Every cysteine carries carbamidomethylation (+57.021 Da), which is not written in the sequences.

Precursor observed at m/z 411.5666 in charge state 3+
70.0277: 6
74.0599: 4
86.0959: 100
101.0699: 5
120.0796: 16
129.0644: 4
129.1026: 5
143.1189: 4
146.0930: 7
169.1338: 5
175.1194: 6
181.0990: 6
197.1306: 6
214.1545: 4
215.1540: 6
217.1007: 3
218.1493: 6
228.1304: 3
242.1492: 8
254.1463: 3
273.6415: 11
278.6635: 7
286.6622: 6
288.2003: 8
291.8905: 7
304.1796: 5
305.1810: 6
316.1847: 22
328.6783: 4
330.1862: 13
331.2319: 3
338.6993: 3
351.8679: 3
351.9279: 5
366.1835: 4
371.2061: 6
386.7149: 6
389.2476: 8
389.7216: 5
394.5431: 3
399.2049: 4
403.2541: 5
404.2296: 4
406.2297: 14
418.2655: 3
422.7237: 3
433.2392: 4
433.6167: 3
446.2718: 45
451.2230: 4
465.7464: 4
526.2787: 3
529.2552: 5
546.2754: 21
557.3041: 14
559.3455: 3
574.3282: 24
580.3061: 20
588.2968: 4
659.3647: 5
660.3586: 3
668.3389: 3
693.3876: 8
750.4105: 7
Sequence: FRQNLQGTLR, 99%
PTMs: none; Formula: C53H89N19O15; Mass error: -0.5 ppm; Cleavages seen: 7 of 9; From protein: Acrosin (ACR, F6ZRT9); Protein positions: 33-42; Species: Equus caballus; Order not shown by the fragments: F1-R2, Q3-N4
Explained peaks: immonium L/I at 86.0959 | y4 at 446.2718 | y5 at 574.3282 | b4 at 546.2754 | immonium F at 120.0796 | y5-17 at 557.3041 | b5^2 at 330.1862 | b4^2 at 273.6415 | y3 at 389.2476 | y2 at 288.2003 | internal-LQ at 242.1492 | y5-18^2 at 278.6635 | y1 at 175.1194 | immonium Q at 101.0699 | b5 at 659.3647 | b2 at 304.1796 | b4-17 at 529.2552 | immonium T at 74.0599 | internal-LQ-28 at 214.1545 | b7^2 at 422.7237

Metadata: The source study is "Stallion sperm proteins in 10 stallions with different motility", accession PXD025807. This one is from Equus caballus. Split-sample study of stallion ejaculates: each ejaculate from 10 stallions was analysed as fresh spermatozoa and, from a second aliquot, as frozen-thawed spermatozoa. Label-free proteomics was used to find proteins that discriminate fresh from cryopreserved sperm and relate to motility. Proteins were cut into peptides with trypsin. Tandem mass spectra were obtained by CID.